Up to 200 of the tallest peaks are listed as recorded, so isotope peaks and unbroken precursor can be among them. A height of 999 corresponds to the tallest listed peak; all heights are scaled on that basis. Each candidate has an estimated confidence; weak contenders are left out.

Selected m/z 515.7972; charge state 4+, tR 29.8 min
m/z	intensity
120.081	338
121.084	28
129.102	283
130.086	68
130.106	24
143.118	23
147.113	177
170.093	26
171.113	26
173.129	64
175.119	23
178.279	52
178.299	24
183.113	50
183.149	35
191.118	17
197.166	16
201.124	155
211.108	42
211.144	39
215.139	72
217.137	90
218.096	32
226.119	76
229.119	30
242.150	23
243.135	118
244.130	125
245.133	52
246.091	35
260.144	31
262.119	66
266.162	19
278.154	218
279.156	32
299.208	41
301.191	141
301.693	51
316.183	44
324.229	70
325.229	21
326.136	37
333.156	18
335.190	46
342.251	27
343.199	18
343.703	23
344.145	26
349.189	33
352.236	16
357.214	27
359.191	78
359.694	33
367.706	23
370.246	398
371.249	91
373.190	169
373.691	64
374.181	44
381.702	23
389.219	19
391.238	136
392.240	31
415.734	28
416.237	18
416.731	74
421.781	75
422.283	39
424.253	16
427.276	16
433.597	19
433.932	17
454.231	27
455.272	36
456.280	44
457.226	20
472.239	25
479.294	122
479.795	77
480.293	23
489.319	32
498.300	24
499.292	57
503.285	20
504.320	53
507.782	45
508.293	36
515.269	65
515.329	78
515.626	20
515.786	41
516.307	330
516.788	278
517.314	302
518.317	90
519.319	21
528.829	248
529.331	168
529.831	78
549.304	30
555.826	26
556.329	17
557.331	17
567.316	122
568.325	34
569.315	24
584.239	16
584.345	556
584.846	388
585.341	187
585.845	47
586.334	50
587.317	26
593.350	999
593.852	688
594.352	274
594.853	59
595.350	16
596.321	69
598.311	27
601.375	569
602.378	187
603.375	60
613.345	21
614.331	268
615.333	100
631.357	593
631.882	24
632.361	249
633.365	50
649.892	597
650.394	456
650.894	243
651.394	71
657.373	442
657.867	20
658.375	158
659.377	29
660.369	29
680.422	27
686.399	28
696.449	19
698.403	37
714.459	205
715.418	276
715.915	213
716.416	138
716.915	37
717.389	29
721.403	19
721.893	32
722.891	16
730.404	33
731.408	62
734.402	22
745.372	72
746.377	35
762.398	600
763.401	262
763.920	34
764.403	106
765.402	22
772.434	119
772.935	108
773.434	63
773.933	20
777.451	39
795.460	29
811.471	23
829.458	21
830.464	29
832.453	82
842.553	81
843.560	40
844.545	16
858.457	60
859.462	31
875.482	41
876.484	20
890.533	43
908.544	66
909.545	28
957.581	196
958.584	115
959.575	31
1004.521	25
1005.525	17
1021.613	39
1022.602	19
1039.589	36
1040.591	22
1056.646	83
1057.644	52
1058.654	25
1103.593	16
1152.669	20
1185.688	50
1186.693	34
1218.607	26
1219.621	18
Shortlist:
1. KGLAFNMIEVDKLPLLMK | secure
Share of listed intensity explained: 74%
Cleavages seen: 15 of 17
Neutral mass: 2059.160 Da
Order not shown by the fragments: K1-L3
Marked peaks:
147.113  y1
278.154  y2
391.238  y3
504.320  y4
601.375  y5
301.191  y5++
714.459  y6
842.553  y7
421.781  y7++
957.581  y8
479.294  y8++
1056.646  y9
528.829  y9++
1185.688  y10
593.350  y10++
649.892  y11++
433.597  y11+++
715.418  y12++
772.434  y13++
299.208  b3
370.246  b4
631.357  b6
316.183  b6++
762.398  b7
381.702  b7++
875.482  b8
1004.521  b9
1103.593  b10
730.404  b13++
129.102  y1-H2O
130.086  y1-NH3
260.144  y2-H2O
584.345  y5-NH3
763.920  y13-NH3++
352.236  b4-H2O
613.345  b6-H2O
614.331  b6-NH3
745.372  b7-NH3
373.190  b7-NH3++
858.457  b8-NH3
721.403  b13-H2O++
721.893  b13-NH3++
342.251  a4
734.402  a7
143.118  int(GL-CO)
171.113  int(GL)
183.149  int(LP-CO)
201.124  int(EV-CO)
211.108  int(EV-H2O)
211.144  int(LP)
215.139  int(IE-CO)
217.137  int(MI-CO)
218.096  int(NM-CO)
229.119  int(EV)
242.150  int(GLA)
243.135  int(IE)
244.130  int(DK)
245.133  int(MI)
246.091  int(NM)
262.119  int(FN)
324.229  int(LPL)
326.136  int(EVD-H2O)
333.156  int(AFN)
343.199  int(VDK)
344.145  int(EVD)
357.214  int(DKL)
389.219  int(GLAF)
455.272  int(PLLM)
456.280  int(VDKL)
472.239  int(EVDK)
120.081  imm F
121.084  imm F iso1
130.106  y1-H2O iso1
279.156  y2 iso1
301.693  y5++ iso1
371.249  b4 iso1
373.691  b7-NH3++ iso1
392.240  y3 iso1
422.283  y7++ iso1
433.932  y11+++ iso1
479.795  y8++ iso1
480.293  y8++ iso2
529.331  y9++ iso1
529.831  y9++ iso2
593.852  y10++ iso1
594.352  y10++ iso2
594.853  y10++ iso3
602.378  y5 iso1
615.333  b6-NH3 iso1
632.361  b6 iso1
633.365  b6 iso2
650.394  y11++ iso1
650.894  y11++ iso2
651.394  y11++ iso3
715.915  y12++ iso1
716.416  y12++ iso2
716.915  y12++ iso3
746.377  b7-NH3 iso1
763.401  b7 iso1
764.403  b7 iso2
765.402  b7 iso3
772.935  y13++ iso1
773.434  y13++ iso2
773.933  y13++ iso3
843.560  y7 iso1
859.462  b8-NH3 iso1
876.484  b8 iso1
958.584  y8 iso1
1005.525  b9 iso1
1057.644  y9 iso1
1058.654  y9 iso2
1186.693  y10 iso1

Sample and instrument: Species: Mus musculus. Sample details: material: chromatoid body from testis; genotype: control (Smg6 floxed, Ngn3-Cre negative); extract: DDX4 immunoprecipitation (chromatoid body isolation). The proteins underwent trypsin digestion. Acquired on LTQ Orbitrap Elite with HCD.